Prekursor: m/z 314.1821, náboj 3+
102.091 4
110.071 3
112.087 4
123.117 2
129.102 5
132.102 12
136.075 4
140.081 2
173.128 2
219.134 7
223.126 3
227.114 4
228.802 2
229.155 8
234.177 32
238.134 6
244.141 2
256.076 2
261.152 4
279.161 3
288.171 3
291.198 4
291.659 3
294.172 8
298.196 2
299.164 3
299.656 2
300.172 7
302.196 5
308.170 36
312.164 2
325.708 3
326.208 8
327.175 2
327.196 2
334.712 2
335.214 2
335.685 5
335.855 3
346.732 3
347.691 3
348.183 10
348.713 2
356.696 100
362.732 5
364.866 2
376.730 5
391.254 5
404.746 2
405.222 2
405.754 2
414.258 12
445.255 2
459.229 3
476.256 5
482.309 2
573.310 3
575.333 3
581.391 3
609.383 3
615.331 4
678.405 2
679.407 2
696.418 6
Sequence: SRTNRPPL
Assignment confidence: 98%
Modified residues: none; Precursor error: -0.6 ppm; Share of listed intensity explained: 50%; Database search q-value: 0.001; From protein: Large ribosomal subunit protein eL18 (RPL18, Q07020); Residues: 54-61; Precursor neutral mass: 939.524 Da; Order taken from the database: S1-R2, T3-N4
Ions assigned:
imm R-NH3	112.09
y1	132.10
b2-NH3	227.11
y2	229.16
b2	244.14
b5-H2O(2+)	299.16
b5-NH3(2+)	299.66
b5(2+)	308.17
y3	326.21
b3-H2O	327.18
b6-H2O(2+)	347.69
b6-NH3(2+)	348.18
b6(2+)	356.70
b7(2+)	405.22
b4	459.23
y4	482.31
b5	615.33

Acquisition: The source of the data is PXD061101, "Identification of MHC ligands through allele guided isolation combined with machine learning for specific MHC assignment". Material from Homo sapiens was analysed. W6/32 immunoprecipitation of MHC class I from CHAPS lysates, TFA elution, split onto C18 Sep-Pak with 5/20/35/50% ACN or sequential elution, C18 desalting; nanoLC (EASY-nLC 1200, C18-AQ, 44 min) on Orbitrap Exploris 480 / Q Exactive, DDA. The sample: strain: LP-1; material: cell line MHC class I immunopeptides; extract: 20% acetonitrile C18 elution. The peptides went into the measurement without being digested by a protease. Peptides were fragmented with HCD.